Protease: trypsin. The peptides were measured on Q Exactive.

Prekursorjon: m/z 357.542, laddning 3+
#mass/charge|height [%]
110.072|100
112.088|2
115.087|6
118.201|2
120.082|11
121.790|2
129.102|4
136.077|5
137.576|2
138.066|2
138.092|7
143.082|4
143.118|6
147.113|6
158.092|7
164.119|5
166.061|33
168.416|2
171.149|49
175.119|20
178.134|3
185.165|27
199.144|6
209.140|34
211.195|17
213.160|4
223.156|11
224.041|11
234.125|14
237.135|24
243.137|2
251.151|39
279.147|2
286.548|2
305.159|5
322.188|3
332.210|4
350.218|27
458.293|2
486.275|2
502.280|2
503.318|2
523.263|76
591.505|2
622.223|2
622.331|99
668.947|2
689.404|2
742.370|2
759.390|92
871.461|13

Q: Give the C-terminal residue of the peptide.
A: R = arginine.

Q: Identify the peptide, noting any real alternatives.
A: VVIHVSNFR (firm, 99%)

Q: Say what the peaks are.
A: y1 (175.119), y2 (322.188), y4 (523.263), y5 (622.331), y6 (759.390), y8^2 (486.275), b2 (199.144), y1-NH3 (158.092), y2-NH3 (305.159), y6-NH3 (742.370), a2 (171.149), internal VI-CO (185.165), internal HV-CO (209.140), internal VI (213.160), internal IH-CO (223.156), internal HV (237.135), internal IH (251.151), internal VIH (350.218), imm H (110.072), imm R-NH3 (112.088), imm F (120.082)

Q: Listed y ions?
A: y1, y2, y4, y5, y6 and y8.

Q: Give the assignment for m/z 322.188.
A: For m/z 322.188, the assignment is y2: the last 2 residues (FR), charge 1+.